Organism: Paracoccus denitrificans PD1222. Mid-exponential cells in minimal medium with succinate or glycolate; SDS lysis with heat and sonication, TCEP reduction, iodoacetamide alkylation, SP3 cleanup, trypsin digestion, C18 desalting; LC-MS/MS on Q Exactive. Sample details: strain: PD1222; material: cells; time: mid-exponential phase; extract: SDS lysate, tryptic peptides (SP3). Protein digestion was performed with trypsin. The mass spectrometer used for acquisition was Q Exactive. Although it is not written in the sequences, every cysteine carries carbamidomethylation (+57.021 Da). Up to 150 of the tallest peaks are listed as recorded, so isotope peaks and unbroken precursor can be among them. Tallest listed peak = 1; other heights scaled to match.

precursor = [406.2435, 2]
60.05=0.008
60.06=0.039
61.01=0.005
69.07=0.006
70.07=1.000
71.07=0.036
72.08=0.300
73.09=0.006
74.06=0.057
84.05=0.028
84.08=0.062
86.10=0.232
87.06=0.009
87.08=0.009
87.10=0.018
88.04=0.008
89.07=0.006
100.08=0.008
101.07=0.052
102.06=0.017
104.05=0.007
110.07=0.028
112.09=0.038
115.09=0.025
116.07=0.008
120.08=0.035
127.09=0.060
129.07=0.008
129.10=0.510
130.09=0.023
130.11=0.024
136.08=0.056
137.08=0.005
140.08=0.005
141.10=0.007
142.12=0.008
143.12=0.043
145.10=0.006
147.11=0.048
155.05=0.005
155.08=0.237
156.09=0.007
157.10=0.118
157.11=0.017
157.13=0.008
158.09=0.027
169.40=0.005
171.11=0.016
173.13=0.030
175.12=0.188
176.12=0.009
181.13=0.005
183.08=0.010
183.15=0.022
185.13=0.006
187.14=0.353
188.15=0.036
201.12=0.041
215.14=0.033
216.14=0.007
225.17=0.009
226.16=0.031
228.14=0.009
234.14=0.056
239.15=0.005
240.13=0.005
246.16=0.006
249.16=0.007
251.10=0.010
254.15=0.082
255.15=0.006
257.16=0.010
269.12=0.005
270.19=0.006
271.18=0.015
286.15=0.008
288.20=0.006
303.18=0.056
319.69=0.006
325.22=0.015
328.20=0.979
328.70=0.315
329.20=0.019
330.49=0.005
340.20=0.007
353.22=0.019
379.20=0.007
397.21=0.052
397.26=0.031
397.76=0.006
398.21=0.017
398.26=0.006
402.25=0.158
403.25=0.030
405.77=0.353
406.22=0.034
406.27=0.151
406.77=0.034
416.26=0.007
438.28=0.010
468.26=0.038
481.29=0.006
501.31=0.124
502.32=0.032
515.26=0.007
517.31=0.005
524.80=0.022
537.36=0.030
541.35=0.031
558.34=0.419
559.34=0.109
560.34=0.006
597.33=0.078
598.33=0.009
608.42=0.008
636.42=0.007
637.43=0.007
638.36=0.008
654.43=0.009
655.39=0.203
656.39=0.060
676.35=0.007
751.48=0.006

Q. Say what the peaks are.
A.
70.07	imm(P)
328.20	y6++
129.10	a2
558.34	y5
328.70	y6++ iso1
72.08	imm(V)
155.08	int(PG)
655.39	y6
175.12	y1
402.25	y3
501.31	y4
157.10	b2
559.34	y5 iso1
254.15	b3
127.09	int(PG-CO)
656.39	y6 iso1
303.18	y2
101.07	imm(Q)
112.09	imm(R-NH3)
71.07	imm(P) iso1
502.32	y4 iso1
226.16	a3
403.25	y3 iso1
84.05	imm(Q-NH3)
158.09	y1-NH3
130.11	a2 iso1
329.20	y6++ iso2
353.22	int(VPGV)
157.11	y1-H2O
176.12	y1 iso1
228.14	int(VQ)
638.36	y6-NH3
286.15	y2-NH3
156.09	int(PG) iso1
255.15	b3 iso1
319.69	y6-NH3++
73.09	imm(V) iso1

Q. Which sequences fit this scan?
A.
1) GVPGVVQR: high, 99%
Looks chimeric with: RLPAVVR, 2+, precursor 405.77. Ions: b2 270.19, b4 438.28, b5 537.36, b6 636.42, y6 654.43